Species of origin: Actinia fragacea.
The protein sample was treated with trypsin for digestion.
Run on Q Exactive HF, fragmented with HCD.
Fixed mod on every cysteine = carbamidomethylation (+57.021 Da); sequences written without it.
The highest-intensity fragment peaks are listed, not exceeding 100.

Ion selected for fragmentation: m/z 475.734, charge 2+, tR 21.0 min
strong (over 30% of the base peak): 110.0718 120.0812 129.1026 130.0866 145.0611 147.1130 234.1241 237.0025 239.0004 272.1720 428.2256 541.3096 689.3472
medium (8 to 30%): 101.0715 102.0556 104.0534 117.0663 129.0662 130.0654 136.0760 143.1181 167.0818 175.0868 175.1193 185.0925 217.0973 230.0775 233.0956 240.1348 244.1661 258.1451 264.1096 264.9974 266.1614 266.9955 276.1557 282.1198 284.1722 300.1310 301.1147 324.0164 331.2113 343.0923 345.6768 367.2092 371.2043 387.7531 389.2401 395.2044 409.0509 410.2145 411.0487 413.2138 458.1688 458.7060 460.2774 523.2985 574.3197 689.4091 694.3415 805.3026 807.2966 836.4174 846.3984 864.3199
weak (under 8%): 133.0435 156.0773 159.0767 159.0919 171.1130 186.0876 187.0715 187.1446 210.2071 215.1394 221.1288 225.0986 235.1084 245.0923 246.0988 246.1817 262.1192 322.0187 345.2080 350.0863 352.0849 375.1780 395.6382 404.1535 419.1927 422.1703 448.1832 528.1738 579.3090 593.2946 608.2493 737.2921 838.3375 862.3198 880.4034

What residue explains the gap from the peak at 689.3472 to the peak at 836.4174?
The gap comes to 147.0702. The residue that fits is phenylalanine (F), residue mass 147.0684.

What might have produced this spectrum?
NFDNAIEK (almost certain, 99%)

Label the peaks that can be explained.
mz,ion
120.0812,imm. F
234.1241,a2+
129.1026,y1-H2O+
689.3472,y6+
147.1130,y1+
130.0866,y1-NH3+
574.3197,y5+
301.1147,int(DNA)
258.1451,y2-H2O+
276.1557,y2+
102.0556,imm. E
389.2401,y3+
460.2774,y4+
836.4174,y7+
262.1192,b2+
245.0923,b2-NH3+
448.1832,int(FDNA)